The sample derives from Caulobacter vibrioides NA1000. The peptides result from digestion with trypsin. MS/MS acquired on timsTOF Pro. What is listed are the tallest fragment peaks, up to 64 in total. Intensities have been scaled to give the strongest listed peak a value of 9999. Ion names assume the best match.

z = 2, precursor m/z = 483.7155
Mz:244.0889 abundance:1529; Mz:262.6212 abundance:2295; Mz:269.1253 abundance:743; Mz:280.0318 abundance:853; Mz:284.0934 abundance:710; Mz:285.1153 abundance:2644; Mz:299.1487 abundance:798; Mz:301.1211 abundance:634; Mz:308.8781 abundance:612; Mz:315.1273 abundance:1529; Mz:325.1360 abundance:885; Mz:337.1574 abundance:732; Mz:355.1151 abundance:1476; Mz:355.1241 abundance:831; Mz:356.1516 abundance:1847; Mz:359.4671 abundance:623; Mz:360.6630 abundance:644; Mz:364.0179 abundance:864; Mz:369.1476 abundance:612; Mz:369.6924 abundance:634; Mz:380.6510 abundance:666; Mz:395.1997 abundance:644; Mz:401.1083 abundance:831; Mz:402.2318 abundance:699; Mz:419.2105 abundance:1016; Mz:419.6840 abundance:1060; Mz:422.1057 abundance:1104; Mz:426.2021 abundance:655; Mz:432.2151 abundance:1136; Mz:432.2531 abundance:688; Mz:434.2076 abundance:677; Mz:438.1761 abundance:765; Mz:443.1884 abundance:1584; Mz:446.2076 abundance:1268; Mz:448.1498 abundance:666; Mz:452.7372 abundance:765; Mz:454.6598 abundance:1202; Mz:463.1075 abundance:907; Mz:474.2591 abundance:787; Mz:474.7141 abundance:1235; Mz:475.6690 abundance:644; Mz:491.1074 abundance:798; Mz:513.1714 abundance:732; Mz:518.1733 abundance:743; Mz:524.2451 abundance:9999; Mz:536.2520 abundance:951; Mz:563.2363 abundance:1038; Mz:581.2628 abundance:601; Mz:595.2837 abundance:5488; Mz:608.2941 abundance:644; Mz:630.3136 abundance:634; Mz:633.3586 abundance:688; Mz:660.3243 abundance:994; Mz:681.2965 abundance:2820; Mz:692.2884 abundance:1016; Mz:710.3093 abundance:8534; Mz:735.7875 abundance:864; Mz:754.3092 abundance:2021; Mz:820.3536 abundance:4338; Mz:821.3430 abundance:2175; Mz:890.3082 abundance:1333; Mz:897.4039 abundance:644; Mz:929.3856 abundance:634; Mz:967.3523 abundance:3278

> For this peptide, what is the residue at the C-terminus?
E (glutamate).

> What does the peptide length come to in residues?
Peptide length = 10 residues.

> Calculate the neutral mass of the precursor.
965.416 Da, calculated as (m/z − 1.00728) × 2.

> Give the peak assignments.
285.12 = y2, 356.15 = y3, 524.25 = y5, 595.28 = y6, 710.31 = y7, 419.68 = y8++, 443.19 = b5, 692.29 = y7-H2O, 820.35 = y8-H2O, 821.34 = y8-NH3, 446.21 = y9-H2O++, 355.12 = b4-NH3, 474.71 = precursor-H2O++, 315.13 = internal AQD

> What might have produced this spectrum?
1) GAQDAPAAHE (prob. 99%)

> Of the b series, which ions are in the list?
b5.

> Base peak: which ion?
The ion observed at m/z 524.2451 is y5. It represents the last 5 residues (PAAHE), charge 1+.

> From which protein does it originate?
Zinc-finger pilus regulatory protein ZitP (zitP, A0A0H3CAB7), residues 283 to 292.